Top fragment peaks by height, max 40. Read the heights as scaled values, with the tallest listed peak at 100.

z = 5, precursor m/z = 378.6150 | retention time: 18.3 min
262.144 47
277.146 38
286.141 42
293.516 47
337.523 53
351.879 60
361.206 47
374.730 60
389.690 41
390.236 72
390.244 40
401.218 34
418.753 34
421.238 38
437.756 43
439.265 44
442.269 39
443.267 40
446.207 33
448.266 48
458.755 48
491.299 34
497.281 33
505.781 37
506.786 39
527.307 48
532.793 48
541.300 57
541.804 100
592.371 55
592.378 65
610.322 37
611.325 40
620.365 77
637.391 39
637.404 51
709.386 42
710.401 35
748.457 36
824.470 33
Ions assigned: 262.144 (y2 +DK); 390.236 (y3 +K); 610.322 (y5 +GY); 709.386 (y6 +V); 620.365 (b5); 748.457 (b6 +K); 374.730 (b6++); 448.266 (b7++ +F); 505.781 (b8++ +D); 337.523 (b8+++); 541.300 (b9++ +A); 361.206 (b9+++); 277.146 (b2-NH3); 439.265 (b7-H2O++); 532.793 (b9-NH3++); 592.371 (a5); 286.141 (internal DAV)
Possible peptides:
  HRINVKFDAVVGYKDK 99%
Calculated mass: 1888.0319 Da | Mass error: +3.5 ppm | Share of listed intensity explained: 45% | Bonds covered: 9 of 15 | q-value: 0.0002 | Protein's organism: Mus musculus | Measured neutral mass: 1888.039 Da

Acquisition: Source organism: Mus musculus. Conditions of this sample: material: liver; extract: endogenous peptide extract. These peptides were analyzed without prior protease digestion. Acquired on timsTOF HT.